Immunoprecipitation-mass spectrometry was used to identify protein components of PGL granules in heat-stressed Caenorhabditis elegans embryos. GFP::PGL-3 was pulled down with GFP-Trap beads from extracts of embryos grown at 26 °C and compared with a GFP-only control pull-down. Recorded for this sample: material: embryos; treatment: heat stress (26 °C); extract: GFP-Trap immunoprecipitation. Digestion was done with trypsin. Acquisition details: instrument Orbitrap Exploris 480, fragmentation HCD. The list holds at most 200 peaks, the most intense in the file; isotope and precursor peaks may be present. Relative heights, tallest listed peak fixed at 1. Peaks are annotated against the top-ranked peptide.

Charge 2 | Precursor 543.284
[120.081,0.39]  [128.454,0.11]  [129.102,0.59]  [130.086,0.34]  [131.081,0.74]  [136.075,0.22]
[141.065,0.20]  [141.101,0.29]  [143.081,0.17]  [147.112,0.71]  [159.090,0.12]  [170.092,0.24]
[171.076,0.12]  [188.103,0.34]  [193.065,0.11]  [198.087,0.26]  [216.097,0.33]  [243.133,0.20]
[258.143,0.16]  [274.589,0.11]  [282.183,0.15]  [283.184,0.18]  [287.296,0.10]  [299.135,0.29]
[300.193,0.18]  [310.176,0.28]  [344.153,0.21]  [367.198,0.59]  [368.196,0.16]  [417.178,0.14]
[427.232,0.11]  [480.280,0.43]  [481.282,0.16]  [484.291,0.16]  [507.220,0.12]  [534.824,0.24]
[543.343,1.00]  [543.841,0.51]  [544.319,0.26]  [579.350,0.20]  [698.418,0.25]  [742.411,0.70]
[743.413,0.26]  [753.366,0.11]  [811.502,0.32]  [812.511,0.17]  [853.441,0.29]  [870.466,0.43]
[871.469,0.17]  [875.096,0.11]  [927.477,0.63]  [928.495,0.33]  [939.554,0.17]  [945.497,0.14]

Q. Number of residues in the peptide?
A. Residue count: 9.

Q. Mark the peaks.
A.
m/z 147.112: y1 +K
m/z 310.176: y2 +Y
m/z 367.198: y3 +G
m/z 480.280: y4 +L
m/z 579.350: y5 +V
m/z 742.411: y6 +Y
m/z 870.466: y7 +Q
m/z 927.477: y8 +G
m/z 216.097: b2 +[Carbamidomethyl]-TG
m/z 344.153: b3 +Q
m/z 507.220: b4 +Y
m/z 129.102: y1-H2O
m/z 130.086: y1-NH3
m/z 853.441: y7-NH3
m/z 427.232: y7-NH3++
m/z 198.087: b2-H2O
m/z 131.081: a1
m/z 188.103: a2
m/z 136.075: imm Y
m/z 481.282: y4 isotope
m/z 743.413: y6 isotope
m/z 871.469: y7 isotope

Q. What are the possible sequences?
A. [Carbamidomethyl]-TGQYVLGYK
Confidence: fairly confident
Lower-ranked matches: none

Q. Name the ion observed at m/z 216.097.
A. The peak at m/z 216.097 is the ion b2, which here means the first 2 residues (TG), charge 1+.

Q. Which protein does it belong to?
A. Large ribosomal subunit protein eL30 (rpl-30, Q9XWS4), residues 26 to 34.